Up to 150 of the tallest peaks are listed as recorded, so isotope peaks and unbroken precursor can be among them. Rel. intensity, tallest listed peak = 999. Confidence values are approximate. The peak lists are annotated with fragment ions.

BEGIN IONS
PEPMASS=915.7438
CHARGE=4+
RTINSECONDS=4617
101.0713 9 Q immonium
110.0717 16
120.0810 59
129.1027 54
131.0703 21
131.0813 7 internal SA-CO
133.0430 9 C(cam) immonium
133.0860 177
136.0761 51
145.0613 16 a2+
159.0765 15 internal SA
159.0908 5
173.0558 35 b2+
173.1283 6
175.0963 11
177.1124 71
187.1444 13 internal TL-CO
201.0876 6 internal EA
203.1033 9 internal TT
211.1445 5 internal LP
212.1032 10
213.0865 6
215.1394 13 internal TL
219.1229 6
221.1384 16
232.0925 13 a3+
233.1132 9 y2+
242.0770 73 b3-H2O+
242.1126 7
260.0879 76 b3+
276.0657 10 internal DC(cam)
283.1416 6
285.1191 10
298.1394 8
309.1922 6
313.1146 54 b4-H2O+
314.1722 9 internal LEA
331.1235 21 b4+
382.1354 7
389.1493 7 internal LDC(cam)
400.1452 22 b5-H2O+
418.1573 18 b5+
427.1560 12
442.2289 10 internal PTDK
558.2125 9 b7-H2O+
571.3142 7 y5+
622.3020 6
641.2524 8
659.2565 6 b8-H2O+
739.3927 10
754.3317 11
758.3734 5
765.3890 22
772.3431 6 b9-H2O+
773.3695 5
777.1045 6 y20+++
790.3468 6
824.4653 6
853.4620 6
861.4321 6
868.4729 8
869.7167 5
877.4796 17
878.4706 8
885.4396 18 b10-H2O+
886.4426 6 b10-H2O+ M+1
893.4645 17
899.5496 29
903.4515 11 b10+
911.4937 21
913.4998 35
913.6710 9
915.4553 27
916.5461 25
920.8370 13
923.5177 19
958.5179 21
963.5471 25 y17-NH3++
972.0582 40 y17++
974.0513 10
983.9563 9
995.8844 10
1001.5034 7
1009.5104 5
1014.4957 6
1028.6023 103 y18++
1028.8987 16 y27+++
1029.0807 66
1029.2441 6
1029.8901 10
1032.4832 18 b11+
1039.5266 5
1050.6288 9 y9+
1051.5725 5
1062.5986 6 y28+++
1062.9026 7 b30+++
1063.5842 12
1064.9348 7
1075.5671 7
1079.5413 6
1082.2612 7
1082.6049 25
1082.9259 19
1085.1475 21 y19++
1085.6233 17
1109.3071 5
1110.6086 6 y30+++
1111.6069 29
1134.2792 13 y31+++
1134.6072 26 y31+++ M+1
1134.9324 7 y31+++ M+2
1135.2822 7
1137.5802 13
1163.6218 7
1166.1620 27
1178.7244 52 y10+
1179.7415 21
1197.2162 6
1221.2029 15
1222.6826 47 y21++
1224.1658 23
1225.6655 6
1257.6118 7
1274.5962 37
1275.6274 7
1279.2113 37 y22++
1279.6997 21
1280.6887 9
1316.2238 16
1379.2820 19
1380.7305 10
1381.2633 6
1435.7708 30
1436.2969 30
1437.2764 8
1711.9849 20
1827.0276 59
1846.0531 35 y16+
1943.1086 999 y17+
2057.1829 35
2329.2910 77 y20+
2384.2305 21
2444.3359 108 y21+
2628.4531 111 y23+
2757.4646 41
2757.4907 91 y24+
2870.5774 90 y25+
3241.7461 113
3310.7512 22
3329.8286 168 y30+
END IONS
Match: DGSASGTTLLEALDC(cam)ILPPTRPTDKPLRLPLQDV (probable)
Elemental formula: C159H267N43O53S
Calculated mass: 3658.9240 Da
Matched intensity: 59%
Cleavages seen: 21 of 33
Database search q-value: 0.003
From protein: Elongation factor 1-alpha 1 (Eef1a1, P10126)
Location: 220-253
Protein's organism: Mus musculus
Neutral mass: 3658.946 Da
Cleavage: one end was not made by the enzyme
Stretches of unproven order: D1-G2, T8-L9, P19-D24, P26-L29, L31-Q32, D33-V34

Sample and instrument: The biological material was derived from Mus musculus. Digestion: trypsin. Analysis was carried out on Q Exactive.